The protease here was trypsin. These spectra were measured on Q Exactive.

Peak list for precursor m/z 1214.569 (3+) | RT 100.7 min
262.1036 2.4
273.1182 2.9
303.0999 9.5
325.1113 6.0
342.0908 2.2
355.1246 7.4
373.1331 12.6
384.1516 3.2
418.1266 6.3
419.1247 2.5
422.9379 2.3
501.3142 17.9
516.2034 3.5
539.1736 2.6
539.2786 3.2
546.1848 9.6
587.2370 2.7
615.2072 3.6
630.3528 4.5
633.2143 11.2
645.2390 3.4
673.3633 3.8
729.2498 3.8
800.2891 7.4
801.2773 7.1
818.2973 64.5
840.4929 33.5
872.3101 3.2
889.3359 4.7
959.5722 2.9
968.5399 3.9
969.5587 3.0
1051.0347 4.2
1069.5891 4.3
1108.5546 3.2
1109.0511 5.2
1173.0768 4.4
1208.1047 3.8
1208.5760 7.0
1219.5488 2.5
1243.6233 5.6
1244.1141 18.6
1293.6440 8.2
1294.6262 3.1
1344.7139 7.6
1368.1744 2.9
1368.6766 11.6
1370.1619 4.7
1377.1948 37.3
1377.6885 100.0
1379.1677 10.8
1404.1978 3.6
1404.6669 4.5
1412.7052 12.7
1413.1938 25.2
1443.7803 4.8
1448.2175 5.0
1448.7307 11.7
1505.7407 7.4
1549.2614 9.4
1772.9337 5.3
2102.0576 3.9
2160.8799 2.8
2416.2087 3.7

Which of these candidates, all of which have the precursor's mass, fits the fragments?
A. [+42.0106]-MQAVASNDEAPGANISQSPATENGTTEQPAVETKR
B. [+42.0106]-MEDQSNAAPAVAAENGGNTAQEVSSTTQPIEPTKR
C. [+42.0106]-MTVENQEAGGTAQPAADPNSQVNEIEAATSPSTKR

The peptide is [+42.0106]-MEDQSNAAPAVAAENGGNTAQEVSSTTQPIEPTKR (B). Matched b and y ions by option: 1 for A, 19 for B and 0 for C.

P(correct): 0.99
Assigned peaks: internal SNA (273.1182), b(2) (303.0999), internal EDQ-H2O (355.1246), internal EDQ (373.1331), b(3) (418.1266), y(4) (501.3142), internal PAVAAE (539.2786), b(4) (546.1848), b(5)-H2O (615.2072), y(5) (630.3528), b(5) (633.2143), b(6)-H2O (729.2498), b(7)-H2O (800.2891), b(7)-NH3 (801.2773), b(7) (818.2973), y(7) (840.4929), b(8)-NH3 (872.3101), b(8) (889.3359), y(8) (968.5399), y(20)^2 (1051.0347), y(9) (1069.5891), y(23)^2 (1208.1047), parent-H2O^3 (1208.5760), y(24)^2 (1243.6233), y(12) (1344.7139), y(27)-H2O^2 (1368.1744), y(27)-NH3^2 (1368.6766), y(27)^2 (1377.1948), y(27)^2 13C (1377.6885), y(28)-NH3^2 (1404.1978), y(28)^2 (1412.7052), y(13) (1443.7803), y(29)^2 (1448.2175), y(29)^2 13C (1448.7307)